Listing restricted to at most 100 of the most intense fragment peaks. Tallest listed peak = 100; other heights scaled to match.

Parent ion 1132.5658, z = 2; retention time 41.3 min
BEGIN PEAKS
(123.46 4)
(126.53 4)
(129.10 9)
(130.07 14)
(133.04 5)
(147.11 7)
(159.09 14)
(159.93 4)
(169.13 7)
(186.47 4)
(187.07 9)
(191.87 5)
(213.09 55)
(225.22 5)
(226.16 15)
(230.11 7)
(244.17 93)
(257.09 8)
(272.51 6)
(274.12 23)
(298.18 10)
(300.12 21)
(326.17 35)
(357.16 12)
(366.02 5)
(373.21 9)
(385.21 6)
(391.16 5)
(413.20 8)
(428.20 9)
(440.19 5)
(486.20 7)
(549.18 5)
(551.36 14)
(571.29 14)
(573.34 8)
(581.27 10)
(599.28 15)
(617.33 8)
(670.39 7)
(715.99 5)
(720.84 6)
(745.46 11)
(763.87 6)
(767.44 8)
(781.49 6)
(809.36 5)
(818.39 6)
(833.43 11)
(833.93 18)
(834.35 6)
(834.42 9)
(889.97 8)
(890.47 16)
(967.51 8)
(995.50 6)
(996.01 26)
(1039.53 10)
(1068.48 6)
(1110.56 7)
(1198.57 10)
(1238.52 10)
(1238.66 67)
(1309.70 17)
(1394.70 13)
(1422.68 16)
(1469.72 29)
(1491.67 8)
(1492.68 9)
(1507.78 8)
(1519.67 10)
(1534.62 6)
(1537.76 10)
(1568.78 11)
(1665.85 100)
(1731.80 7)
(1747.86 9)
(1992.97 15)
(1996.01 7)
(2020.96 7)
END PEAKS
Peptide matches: unidentified
Measured neutral mass: 2263.117 Da

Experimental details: The protease used was trypsin. Spectra from Q Exactive.